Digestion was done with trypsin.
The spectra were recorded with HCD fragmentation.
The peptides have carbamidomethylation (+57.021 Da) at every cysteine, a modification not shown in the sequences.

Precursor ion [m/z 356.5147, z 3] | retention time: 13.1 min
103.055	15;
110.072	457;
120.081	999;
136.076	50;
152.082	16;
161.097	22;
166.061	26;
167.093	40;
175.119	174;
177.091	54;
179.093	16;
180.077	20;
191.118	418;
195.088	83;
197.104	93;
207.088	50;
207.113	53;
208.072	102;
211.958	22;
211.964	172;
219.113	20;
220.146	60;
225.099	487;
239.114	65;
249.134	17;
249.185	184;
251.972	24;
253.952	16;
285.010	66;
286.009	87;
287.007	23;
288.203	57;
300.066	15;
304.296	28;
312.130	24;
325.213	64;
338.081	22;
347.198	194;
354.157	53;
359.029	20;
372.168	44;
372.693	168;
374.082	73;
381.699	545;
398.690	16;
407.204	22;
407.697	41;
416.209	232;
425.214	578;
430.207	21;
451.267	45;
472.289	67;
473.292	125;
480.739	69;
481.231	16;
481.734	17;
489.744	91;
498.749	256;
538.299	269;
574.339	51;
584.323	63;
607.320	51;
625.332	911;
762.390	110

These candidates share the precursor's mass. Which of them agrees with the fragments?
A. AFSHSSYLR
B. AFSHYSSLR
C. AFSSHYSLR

Answer: A, AFSHSSYLR. Matched ions (b and y): 10 for A, 8 for B and 8 for C.

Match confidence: 99%
Fragment ions: 120.081 Imm-F | 625.332 y5 | 425.214 y7²⁺ | 381.699 y6²⁺ | 225.099 internal SH | 110.072 Imm-H | 191.118 a2 | 538.299 y4 | 498.749 y8²⁺ | 416.209 y7-H2O²⁺ | 175.119 y1 | 372.693 y6-H2O²⁺ | 762.390 y6 | 197.104 internal SH-CO | 489.744 y8-H2O²⁺ | 288.203 y2 | 354.157 internal FSH-H2O | 607.320 y5-H2O | 136.076 Imm-Y | 207.088 internal SH-H2O | 451.267 y3 | 372.168 internal FSH | 312.130 internal SHS | 219.113 b2